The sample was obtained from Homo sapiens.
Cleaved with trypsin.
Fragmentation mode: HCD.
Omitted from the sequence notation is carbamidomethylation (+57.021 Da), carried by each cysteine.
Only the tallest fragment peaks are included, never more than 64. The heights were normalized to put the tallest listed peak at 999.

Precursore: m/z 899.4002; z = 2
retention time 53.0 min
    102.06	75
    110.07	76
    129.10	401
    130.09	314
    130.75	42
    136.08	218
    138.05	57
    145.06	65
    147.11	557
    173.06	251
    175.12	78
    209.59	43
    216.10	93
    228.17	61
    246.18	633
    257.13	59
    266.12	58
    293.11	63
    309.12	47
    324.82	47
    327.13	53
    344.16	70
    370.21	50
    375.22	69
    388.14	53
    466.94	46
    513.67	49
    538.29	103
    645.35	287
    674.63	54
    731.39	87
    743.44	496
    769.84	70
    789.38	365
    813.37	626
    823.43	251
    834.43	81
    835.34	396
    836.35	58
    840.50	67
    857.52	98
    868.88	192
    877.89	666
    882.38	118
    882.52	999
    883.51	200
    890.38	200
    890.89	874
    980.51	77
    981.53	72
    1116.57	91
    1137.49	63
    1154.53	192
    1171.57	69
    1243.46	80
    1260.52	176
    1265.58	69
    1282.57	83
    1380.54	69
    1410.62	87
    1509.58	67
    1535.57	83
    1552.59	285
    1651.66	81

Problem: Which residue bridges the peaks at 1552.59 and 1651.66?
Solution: That is a gap of 99.07, so it matches valine (V) (residue mass 99.07).

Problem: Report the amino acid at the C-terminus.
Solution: Lysine (K)

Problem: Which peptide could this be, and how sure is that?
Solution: [Carbamyl]-ESQQQSEDREYEVK
Conf.: near certain, 99%

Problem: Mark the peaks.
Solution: {"102.06": "E immonium", "129.10": "y1-H2O", "130.09": "y1-NH3", "136.08": "Y immonium", "145.06": "a1", "147.11": "y1", "173.06": "b1", "216.10": "int SQ", "228.17": "y2-H2O", "246.18": "y2", "257.13": "int QQ", "293.11": "int EY", "344.16": "int SQQ", "375.22": "y3", "388.14": "b3", "538.29": "y4", "769.84": "y12^2", "813.37": "y13^2", "823.43": "y6", "890.38": "parent-H2O^2", "890.89": "parent-NH3^2", "1137.49": "y9-NH3", "1154.53": "y9", "1243.46": "b10-NH3", "1260.52": "b10", "1265.58": "y10-NH3", "1282.57": "y10", "1535.57": "b12-NH3", "1552.59": "b12", "1651.66": "b13"}

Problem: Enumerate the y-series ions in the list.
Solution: y1, y2, y3, y4, y6, y9, y10, y12 and y13.

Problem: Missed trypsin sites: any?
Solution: Yes, 1: after R9.